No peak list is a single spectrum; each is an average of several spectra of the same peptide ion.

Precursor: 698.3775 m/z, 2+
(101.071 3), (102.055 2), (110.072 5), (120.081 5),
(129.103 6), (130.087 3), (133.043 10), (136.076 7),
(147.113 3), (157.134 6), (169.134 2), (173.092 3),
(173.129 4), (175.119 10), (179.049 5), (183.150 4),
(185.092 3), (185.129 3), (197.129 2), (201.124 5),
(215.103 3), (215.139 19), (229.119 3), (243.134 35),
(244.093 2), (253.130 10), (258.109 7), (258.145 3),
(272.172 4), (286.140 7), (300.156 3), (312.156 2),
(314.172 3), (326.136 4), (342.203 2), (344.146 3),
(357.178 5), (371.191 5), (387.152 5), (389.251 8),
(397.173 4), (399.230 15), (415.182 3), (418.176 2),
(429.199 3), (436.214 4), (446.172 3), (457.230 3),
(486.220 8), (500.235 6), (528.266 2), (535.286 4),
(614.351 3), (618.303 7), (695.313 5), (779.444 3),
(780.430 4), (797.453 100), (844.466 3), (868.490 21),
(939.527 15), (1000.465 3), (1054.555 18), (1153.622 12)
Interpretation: IEVDAAPPVDLTR, 0.99
PTMs: none
Matched intensity: 67%
Backbone bonds with an ion: 7 of 12
Organism: Homo sapiens
Assigned peaks:
| m/z | ion |
|---|---|
| 102.055 | immonium E |
| 169.134 | internal PV-CO |
| 175.119 | y1 |
| 197.129 | internal PV |
| 201.124 | internal EV-CO |
| 215.103 | internal VD |
| 215.139 | a2 |
| 229.119 | internal EV |
| 243.134 | b2 |
| 258.109 | internal DAA |
| 286.140 | internal VDA |
| 312.156 | internal PVD |
| 326.136 | internal EVD-H2O |
| 342.203 | b3 |
| 344.146 | internal EVD |
| 357.178 | internal VDAA |
| 389.251 | y3 |
| 399.230 | y7 2+ |
| 415.182 | internal EVDA |
| 457.230 | b4 |
| 528.266 | b5 |
| 779.444 | y7-H2O |
| 780.430 | y7-NH3 |
| 797.453 | y7 |
| 868.490 | y8 |
| 939.527 | y9 |
| 1054.555 | y10 |
| 1153.622 | y11 |

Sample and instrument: The sample material stems from Homo sapiens. Fragmented by HCD.